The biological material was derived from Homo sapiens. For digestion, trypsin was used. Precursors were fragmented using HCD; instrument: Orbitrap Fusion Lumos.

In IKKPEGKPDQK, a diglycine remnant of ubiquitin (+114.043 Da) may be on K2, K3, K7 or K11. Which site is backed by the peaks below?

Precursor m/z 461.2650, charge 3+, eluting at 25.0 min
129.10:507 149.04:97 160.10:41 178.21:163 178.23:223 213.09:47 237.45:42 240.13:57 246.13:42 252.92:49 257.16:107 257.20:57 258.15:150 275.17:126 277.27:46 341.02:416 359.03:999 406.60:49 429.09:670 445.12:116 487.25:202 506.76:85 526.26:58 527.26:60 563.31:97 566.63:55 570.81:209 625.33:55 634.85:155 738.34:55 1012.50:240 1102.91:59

Modified at K7: IKKPEGK[GG]PDQK. Modification at K7 explains y8 2+ at 506.76 and y8 at 1012.50; modification at K3 does not. The modification must be on K7, not on K11, to fit y2 at 275.17 and y4 at 487.25. The ion evidence from y8 2+ at 506.76, y9 2+ at 570.81 and y8 at 1012.50 matches a modified K7 and not a modification on K2.

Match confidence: very high
Assignments: 129.10 [y1-H2O] | 257.16 [y2-H2O] | 258.15 [y2-NH3] | 275.17 [y2] | 487.25 [y4] | 506.76 [y8 2+] | 526.26 [int. PEGK[GG]] | 570.81 [y9 2+] | 634.85 [y10 2+] | 738.34 [int. PEGK[GG]PD] | 1012.50 [y8]